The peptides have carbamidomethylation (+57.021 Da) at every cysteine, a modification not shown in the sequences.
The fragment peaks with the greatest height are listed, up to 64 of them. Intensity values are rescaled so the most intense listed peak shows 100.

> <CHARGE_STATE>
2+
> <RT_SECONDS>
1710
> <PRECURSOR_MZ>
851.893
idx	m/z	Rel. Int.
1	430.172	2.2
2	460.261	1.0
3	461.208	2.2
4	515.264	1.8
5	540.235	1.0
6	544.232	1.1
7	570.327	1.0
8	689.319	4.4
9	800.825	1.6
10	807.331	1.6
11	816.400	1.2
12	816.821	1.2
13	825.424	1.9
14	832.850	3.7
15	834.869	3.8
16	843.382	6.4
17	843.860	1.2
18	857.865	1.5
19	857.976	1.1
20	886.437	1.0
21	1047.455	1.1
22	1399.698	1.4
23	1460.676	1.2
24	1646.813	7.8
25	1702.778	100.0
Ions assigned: 461.208 = y4 | 689.319 = y6 +ID | 430.172 = b3 +WQD | 843.382 = parent-NH3++ | 1702.778 = parent
Possible identities:
1. WQDLNGDGKIDGNDR (confidence 60%)
Neutral mass: 1701.771 Da

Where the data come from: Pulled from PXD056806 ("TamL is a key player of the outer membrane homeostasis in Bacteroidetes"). Sample species: Flavobacterium johnsoniae. The digest was prepared with trypsin. Which instrument? timsTOF Pro.